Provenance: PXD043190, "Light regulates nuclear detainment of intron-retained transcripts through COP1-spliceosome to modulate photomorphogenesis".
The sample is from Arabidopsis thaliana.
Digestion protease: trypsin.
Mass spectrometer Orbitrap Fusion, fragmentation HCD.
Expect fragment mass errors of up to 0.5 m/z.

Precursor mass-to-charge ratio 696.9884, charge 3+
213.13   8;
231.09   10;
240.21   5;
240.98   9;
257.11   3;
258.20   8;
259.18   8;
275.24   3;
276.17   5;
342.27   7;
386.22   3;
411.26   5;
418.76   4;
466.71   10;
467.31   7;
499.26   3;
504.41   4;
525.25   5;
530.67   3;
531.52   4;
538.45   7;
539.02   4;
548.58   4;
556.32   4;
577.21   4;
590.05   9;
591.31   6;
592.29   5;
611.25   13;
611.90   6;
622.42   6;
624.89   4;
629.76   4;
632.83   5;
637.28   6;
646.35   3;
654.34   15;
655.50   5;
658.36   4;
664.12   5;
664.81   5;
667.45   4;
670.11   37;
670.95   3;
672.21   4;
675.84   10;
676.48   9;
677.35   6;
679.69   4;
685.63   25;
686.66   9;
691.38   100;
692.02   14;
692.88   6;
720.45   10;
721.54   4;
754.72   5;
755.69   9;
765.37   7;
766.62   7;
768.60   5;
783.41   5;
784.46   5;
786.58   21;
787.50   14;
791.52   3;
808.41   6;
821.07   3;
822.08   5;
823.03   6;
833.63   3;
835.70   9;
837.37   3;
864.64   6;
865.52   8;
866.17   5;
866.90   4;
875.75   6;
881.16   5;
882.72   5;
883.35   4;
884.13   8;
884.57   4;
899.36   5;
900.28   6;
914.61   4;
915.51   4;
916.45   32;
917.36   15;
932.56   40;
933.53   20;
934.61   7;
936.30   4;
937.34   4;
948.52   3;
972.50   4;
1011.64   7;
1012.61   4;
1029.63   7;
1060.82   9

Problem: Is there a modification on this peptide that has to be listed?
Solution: Yep: oxidation on M9.

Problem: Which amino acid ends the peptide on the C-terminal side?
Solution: K = lysine.

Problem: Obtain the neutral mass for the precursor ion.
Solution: 2087.943 Da; that is (m/z − 1.00728) times 3.

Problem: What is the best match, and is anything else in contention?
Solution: EETSAHQVM(ox)KPDESTQQK, probability 0.99

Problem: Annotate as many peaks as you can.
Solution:
259.18 b2
275.24 y2
342.27 b3-H2O
504.41 y4
611.25 y16^3
676.48 b12-H2O^2
685.63 b12^2
691.38 parent-H2O^3
720.45 y6
721.54 y6+i
783.41 b7
786.58 y13^2
865.52 y15^2 or b8-NH3
932.56 y8
933.53 y8+i
1029.63 b9

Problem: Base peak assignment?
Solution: Ion parent-H2O^3 is the peak at m/z 691.38: the whole peptide after loss of water.

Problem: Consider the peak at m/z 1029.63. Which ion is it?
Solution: The ion observed at m/z 1029.63 is b9. It represents the first 9 residues (EETSAHQVM), charge 1+.